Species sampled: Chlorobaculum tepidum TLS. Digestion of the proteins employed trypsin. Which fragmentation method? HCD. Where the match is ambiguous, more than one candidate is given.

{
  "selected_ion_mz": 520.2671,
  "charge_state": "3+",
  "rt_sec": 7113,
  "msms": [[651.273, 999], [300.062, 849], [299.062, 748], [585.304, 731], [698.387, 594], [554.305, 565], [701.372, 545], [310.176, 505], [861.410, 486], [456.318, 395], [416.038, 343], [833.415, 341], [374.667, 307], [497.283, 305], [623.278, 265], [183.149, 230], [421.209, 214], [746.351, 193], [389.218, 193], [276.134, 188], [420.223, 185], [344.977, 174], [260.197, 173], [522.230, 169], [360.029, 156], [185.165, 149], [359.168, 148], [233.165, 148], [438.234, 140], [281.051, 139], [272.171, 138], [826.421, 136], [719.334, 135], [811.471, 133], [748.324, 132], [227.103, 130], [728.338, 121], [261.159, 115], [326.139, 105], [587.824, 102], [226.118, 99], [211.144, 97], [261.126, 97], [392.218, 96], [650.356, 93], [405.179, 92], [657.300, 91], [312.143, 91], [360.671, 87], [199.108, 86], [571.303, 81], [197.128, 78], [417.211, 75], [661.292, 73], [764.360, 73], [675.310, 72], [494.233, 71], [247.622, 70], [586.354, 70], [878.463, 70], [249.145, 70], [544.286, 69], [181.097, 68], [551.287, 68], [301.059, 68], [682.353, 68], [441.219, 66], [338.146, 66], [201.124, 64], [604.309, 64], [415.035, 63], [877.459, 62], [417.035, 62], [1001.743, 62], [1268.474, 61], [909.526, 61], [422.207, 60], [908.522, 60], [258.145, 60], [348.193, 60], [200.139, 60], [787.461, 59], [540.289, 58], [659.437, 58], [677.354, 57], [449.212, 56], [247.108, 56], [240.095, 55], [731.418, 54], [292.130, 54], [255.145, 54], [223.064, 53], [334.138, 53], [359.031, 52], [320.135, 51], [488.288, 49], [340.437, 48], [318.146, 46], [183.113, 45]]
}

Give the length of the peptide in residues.
The peptide has 12 residues.

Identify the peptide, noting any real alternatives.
{"SDRYEPLLFQYK": "near certain"}

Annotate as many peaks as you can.
310.176 = y2, 438.234 = y3, 585.304 = y4, 698.387 = y5, 811.471 = y6, 908.522 = y7, 359.168 = b3, 522.230 = b4, 651.273 = b5, 326.139 = b5++, 748.324 = b6, 374.667 = b6++, 861.410 = b7, 420.223 = y3-H2O, 421.209 = y3-NH3, 422.207 = b7-H2O++, 494.233 = a4, 623.278 = a5, 833.415 = a7, 389.218 = internal-LFQ, 449.212 = internal-RYE, 909.526 = y7 M+1